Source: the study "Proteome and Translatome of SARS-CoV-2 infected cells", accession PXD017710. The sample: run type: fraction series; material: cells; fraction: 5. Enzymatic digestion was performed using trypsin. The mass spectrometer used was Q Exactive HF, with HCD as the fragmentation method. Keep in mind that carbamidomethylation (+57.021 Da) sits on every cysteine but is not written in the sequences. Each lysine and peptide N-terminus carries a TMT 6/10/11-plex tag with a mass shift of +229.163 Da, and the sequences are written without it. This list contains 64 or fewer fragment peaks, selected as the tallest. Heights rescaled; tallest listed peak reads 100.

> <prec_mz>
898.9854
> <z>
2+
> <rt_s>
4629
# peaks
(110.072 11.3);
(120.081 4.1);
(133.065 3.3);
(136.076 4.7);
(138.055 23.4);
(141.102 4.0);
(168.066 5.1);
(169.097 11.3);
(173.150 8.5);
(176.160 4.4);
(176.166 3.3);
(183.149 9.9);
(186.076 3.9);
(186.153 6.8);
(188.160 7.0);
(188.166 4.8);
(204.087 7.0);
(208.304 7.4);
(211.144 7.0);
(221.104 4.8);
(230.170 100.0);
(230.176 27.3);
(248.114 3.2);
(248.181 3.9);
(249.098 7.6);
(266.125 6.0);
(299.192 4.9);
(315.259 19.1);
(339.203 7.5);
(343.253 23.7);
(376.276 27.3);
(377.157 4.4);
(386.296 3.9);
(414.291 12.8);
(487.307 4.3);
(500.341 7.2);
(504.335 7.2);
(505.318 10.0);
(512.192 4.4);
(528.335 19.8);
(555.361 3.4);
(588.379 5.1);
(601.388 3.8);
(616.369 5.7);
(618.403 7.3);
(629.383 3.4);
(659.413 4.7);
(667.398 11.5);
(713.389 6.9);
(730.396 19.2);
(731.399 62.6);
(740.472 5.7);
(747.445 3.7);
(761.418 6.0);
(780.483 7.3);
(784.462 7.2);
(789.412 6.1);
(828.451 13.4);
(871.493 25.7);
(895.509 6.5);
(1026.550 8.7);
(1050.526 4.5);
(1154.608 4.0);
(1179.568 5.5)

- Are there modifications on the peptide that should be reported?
  No reportable modification.

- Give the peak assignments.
  m/z 376.276: y1
m/z 505.318: y2
m/z 618.403: y3
m/z 747.445: y4
m/z 343.253: b1
m/z 414.291: b2
m/z 528.335: b3
m/z 629.383: b4
m/z 789.412: b5
m/z 1050.526: b7
m/z 1179.568: b8
m/z 487.307: y2-H2O
m/z 315.259: a1
m/z 386.296: a2
m/z 500.341: a3
m/z 601.388: a4
m/z 761.418: a5
m/z 120.081: imm F
m/z 230.170: cleaved tag

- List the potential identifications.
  {"LANTCFNEIEK": "99%"}

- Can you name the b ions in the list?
  b1, b2, b3, b4, b5, b7 and b8.

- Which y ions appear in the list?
  y1, y2, y3 and y4.